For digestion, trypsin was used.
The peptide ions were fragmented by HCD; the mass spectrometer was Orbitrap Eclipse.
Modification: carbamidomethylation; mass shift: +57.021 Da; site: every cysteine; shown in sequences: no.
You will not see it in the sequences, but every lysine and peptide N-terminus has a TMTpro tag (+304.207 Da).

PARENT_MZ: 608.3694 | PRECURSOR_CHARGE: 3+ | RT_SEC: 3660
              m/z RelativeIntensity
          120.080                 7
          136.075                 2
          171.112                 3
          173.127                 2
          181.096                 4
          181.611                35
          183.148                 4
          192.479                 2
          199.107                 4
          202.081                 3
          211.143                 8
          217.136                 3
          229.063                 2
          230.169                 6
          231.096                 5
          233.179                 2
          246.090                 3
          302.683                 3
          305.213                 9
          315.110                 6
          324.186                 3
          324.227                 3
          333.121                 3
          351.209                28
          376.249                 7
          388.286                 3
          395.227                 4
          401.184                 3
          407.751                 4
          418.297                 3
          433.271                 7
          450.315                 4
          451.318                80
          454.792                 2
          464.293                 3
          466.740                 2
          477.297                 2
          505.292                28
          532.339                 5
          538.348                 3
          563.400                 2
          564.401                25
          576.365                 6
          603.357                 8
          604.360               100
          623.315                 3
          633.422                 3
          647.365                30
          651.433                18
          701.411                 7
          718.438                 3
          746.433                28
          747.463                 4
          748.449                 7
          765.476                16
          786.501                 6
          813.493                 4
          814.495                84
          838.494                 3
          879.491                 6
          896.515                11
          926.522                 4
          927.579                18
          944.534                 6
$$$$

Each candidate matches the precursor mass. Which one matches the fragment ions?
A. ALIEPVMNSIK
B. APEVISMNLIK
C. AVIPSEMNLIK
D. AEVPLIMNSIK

Option D.

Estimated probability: 0.99
Matched peaks:
183.148  PL-CO internal
202.081  NS internal
211.143  PL internal
246.090  MN internal
305.213  tag ion
315.110  MNS-H2O internal
324.227  PLI internal
333.121  MNS internal
376.249  b1
451.318  y1
477.297  a2
505.292  b2
564.401  y2
576.365  a3
604.360  b3
633.422  y3-H2O
651.433  y3
701.411  b4
747.463  y4-H2O
748.449  y4-NH3
765.476  y4
786.501  a5
814.495  b5
879.491  y5-NH3
896.515  y5
927.579  b6